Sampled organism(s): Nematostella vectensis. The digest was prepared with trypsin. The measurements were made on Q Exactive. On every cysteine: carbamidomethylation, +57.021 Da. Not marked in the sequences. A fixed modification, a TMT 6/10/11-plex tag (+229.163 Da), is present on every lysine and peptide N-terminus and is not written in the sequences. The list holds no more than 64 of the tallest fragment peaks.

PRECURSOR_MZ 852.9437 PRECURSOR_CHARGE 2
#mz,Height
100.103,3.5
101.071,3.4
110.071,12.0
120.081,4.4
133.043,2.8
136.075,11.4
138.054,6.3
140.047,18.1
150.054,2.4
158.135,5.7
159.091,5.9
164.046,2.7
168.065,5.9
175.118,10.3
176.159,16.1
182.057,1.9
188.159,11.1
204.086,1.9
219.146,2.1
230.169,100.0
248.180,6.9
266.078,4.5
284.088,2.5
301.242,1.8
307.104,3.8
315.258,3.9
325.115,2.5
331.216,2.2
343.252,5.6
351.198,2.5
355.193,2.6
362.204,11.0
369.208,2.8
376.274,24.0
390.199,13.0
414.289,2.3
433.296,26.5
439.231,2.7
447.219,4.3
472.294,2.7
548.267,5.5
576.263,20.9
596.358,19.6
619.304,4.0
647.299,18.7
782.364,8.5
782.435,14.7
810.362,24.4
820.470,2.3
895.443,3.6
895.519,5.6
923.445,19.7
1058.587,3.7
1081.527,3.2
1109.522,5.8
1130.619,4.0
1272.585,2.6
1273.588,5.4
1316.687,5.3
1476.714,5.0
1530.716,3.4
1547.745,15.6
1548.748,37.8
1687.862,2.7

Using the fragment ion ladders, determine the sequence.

The precursor's neutral mass is 1703.873 Da, given m/z 852.9437 and charge 2+.

We read the y series from the C-terminus, starting from water plus a proton (19.018):
y1 376.274: +357.256 = K(+229.16)
y2 433.296: +57.022 = G
y3 596.358: +163.062 = Y
y4 782.435: +186.077 = W
y5 895.519: +113.084 = L/I
y6 1058.587: +163.068 = Y
Subtracting the last y ion from MH+: 646.29 = a stretch of undetermined residues

b ladder from the N-terminus, baseline proton = 1.007:
b1 390.199: +389.192 = C(+57.02) with the terminal +229.16
b2 447.219: +57.020 = G
b3 576.263: +129.044 = E
b4 647.299: +71.036 = A
b5 810.362: +163.063 = Y
b6 923.445: +113.083 = L/I
b7 1109.522: +186.077 = W
b8 1272.585: +163.063 = Y
Going from the last b ion to the whole peptide (MH+ minus water): 414.28 = a gap, perhaps G + K(+229.16)

Assigned peptide CGEAYLWYGK, theoretical mass 1703.875 Da. The masses do not tell L from I, so that choice is not read from the ladders.

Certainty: 0.99
Peak identities: {"y1": 376.27, "y2": 433.30, "y3": 596.36, "y4": 782.44, "y5": 895.52, "y6": 1058.59, "b1": 390.20, "b2": 447.22, "b3": 576.26, "b4": 647.30, "b5": 810.36, "b6": 923.45, "b7": 1109.52, "b8": 1272.59, "a1": 362.20, "a3": 548.27, "a4": 619.30, "a5": 782.36, "a7": 1081.53, "Imm-C(cam)": 133.04, "Imm-Y": 136.08, "Imm-W": 159.09, "cleaved tag": 230.17}